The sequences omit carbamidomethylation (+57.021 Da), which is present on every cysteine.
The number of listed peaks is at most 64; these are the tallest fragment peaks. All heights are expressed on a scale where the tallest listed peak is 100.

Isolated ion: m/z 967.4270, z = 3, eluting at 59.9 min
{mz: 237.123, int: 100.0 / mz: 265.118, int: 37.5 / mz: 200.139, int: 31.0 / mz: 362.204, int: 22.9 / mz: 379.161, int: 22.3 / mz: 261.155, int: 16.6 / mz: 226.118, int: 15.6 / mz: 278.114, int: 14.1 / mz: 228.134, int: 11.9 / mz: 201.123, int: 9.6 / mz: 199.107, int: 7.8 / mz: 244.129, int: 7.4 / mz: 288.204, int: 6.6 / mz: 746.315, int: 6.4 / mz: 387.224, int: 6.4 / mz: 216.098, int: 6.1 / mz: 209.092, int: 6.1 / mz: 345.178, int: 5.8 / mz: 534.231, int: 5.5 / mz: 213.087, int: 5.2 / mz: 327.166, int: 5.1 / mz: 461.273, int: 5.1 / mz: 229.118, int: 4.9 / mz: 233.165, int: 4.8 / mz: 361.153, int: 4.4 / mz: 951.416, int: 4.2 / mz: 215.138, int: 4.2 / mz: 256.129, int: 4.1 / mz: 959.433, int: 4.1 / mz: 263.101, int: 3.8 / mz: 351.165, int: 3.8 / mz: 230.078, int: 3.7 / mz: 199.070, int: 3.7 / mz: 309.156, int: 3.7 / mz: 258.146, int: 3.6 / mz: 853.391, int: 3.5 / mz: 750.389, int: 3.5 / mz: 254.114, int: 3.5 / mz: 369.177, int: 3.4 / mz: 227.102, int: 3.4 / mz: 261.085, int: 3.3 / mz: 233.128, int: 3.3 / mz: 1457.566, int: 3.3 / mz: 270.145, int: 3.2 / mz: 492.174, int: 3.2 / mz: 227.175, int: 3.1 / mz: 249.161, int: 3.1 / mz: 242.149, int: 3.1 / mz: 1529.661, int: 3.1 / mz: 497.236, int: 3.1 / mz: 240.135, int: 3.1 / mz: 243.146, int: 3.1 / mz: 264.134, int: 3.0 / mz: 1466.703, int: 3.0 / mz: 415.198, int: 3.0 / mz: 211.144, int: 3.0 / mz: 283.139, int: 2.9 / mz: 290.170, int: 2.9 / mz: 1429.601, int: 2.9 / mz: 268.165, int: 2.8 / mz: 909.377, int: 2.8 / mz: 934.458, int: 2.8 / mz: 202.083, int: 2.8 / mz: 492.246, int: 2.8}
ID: TYNIFDNDPDFRDDYGW[+15.9949]TSTVTNK (0.35); none of these (0.65)
Observed mass: 2899.259 Da
Annotation:
200.139 → int. NI-CO
201.123 → int. TV
202.083 → int. DN-CO
213.087 → int. DP
216.098 → int. TN
228.134 → int. NI
230.078 → int. DN
237.123 → a2
243.146 → y2-H2O
244.129 → y2-NH3
261.155 → y2
263.101 → int. FD
265.118 → b2
278.114 → int. YN
345.178 → y3-NH3
351.165 → a3
361.153 → b3-H2O
362.204 → y3
379.161 → b3
461.273 → y4
492.174 → int. FDND
492.246 → b4
534.231 → int. DFRD
750.389 → y7
853.391 → y14++
934.458 → y8-H2O
959.433 → y16++

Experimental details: The enzyme used for digestion was trypsin. The data were collected using HCD fragmentation.